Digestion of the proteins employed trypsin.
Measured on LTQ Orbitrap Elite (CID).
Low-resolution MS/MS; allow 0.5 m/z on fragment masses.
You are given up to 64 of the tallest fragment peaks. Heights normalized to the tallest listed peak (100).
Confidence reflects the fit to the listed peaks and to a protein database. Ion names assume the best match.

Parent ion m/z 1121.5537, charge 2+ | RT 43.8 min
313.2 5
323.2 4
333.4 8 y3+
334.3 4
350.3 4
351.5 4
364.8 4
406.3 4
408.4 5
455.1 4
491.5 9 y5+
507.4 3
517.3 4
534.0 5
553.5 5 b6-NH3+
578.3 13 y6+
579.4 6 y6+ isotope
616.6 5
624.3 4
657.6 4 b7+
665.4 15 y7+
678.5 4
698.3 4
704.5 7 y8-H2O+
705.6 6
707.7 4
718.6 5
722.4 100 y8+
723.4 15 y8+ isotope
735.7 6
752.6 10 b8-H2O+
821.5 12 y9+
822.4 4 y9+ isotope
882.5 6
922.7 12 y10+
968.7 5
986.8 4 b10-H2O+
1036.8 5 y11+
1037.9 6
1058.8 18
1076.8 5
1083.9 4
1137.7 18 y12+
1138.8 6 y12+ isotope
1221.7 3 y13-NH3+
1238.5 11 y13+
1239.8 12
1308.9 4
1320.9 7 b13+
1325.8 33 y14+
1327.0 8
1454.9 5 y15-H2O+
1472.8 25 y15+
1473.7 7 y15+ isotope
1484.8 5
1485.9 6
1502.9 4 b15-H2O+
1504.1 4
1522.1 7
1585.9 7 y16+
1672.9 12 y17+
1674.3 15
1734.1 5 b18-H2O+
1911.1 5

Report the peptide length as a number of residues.
23 residues.

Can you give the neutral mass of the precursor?
2241.093 Da, which is the difference m/z − 1.00728 multiplied by 2.

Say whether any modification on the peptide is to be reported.
None to report.

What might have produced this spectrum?
TTNGPVSLFSTTNTVGSSGTTGR
Confidence: 0.99
Other possibilities: none

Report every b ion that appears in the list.
b7 and b13.

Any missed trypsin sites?
No missed sites.

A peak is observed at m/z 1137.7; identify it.
Assignment for m/z 1137.7: y12+, i.e. the last 12 residues (TNTVGSSGTTGR), charge 1+.

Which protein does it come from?
Protein MENT (Ment, Q569E4), residues 125 to 147.